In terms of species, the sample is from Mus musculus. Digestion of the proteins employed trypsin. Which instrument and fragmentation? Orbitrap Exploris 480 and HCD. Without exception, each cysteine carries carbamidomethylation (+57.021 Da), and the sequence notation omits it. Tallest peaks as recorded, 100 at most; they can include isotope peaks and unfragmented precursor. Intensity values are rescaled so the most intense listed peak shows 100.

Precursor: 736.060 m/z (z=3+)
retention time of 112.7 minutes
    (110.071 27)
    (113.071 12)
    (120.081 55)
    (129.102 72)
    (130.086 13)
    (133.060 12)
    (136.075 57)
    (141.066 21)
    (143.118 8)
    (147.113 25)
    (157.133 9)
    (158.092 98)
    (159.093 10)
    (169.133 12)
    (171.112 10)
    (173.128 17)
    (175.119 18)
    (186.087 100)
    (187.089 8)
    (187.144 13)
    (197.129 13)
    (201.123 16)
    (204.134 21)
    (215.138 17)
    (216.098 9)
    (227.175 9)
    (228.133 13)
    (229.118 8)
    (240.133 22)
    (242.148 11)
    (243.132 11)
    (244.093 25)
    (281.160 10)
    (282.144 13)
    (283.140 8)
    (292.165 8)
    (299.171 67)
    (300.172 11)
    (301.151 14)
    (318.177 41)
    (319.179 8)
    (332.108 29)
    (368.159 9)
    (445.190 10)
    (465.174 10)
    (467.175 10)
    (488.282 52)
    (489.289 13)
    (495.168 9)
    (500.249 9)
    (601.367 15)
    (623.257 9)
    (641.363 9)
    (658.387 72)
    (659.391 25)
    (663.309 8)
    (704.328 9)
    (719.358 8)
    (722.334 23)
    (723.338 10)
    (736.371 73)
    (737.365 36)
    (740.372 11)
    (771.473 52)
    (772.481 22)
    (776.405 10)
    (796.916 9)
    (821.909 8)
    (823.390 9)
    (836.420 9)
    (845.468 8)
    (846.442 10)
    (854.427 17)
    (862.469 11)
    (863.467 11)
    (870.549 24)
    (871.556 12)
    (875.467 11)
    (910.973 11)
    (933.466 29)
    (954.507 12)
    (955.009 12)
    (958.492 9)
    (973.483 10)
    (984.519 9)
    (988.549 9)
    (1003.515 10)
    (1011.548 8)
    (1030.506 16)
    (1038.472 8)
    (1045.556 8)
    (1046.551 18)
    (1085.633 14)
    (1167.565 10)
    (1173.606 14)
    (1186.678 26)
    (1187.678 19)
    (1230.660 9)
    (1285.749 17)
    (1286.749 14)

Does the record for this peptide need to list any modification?
Negative.

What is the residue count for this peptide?
Peptide length = 21 residues.

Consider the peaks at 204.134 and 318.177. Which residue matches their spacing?
The observed gap, 114.043, agrees with the residue mass of asparagine (N), 114.043.

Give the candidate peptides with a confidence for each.
NAITDDYKVTSQVLGLGINGK (0.99)

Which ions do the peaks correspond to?
147.113 y1, 204.134 y2, 318.177 y3, 488.282 y5, 601.367 y6, 658.387 y7, 771.473 y8, 1085.633 y11, 1186.678 y12, 1285.749 y13, 954.507 y18(2+), 186.087 b2, 299.171 b3, 129.102 y1-H2O, 130.086 y1-NH3, 301.151 y3-NH3, 641.363 y7-NH3, 281.160 b3-H2O, 282.144 b3-NH3, 158.092 a2, 143.118 internal LG-CO, 171.112 internal LG, 173.128 internal VT-CO, 187.144 internal IT-CO, 197.129 internal IT-H2O, 201.123 internal VT, 215.138 internal IT, 216.098 internal SQ, 228.133 internal QV, 292.165 internal YK, 332.108 internal TDD, 445.190 internal ITDD, 495.168 internal TDDY, 136.075 Y immonium, 187.089 b2 iso1, 300.172 b3 iso1, 319.179 y3 iso1, 489.289 y5 iso1, 659.391 y7 iso1, 772.481 y8 iso1, 955.009 y18(2+) iso1, 1187.678 y12 iso1, 1286.749 y13 iso1

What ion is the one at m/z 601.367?
The peak at m/z 601.367 is the ion y6, which here means the last 6 residues (LGINGK), charge 1+.